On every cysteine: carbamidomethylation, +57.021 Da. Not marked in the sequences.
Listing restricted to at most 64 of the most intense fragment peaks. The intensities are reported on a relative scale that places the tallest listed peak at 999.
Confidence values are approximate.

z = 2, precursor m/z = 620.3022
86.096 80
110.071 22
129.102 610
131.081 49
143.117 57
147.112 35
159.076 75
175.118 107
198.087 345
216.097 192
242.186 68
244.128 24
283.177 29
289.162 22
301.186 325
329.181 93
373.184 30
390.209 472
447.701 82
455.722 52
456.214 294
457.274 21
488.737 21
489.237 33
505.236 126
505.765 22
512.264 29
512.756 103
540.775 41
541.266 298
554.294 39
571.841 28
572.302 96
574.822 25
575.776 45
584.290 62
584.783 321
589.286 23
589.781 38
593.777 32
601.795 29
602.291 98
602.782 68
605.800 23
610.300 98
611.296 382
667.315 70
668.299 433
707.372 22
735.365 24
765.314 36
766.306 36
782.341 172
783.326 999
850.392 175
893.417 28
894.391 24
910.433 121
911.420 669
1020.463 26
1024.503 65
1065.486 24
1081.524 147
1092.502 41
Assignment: ASGLKDYN(+0.98)TNR
Reliability: high, 99%
Modifications: deamidation on N8
Elemental formula: C51H82N16O20
Matched intensity: 77%
Bonds covered: 10 of 10
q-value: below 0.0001
Precursor neutral mass: 1238.590 Da
Labelled peaks: {"L/I immonium": 86.096, "a2": 131.081, "b2": 159.076, "y1": 175.118, "b3-H2O": 198.087, "b3": 216.097, "int LK": 242.186, "int KD": 244.128, "y2": 289.162, "a4": 301.186, "b4": 329.181, "y3-NH3": 373.184, "y3": 390.209, "y7-NH3^2": 447.701, "y7^2": 456.214, "b5": 457.274, "y4": 505.236, "y8^2": 512.756, "y9^2": 541.266, "b6-H2O": 554.294, "b6": 572.302, "y10-H2O^2": 575.776, "y10^2": 584.783, "precursor-H2O^2": 611.296, "y5": 668.299, "a7": 707.372, "b7": 735.365, "y6-H2O": 765.314, "y6-NH3": 766.306, "y6": 783.326, "b8": 850.392, "y7-H2O": 893.417, "y7-NH3": 894.391, "y7": 911.420, "y8": 1024.503, "b10": 1065.486, "y9": 1081.524}

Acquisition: The sample analysed here came from Prevotella intermedia ATCC 25611 = DSM 20706. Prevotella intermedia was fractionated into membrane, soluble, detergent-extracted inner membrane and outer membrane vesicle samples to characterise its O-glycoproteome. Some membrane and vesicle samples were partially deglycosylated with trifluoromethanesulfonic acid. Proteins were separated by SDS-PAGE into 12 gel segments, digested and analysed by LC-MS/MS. The proteins underwent trypsin digestion. Instrument used: Orbitrap Fusion Lumos.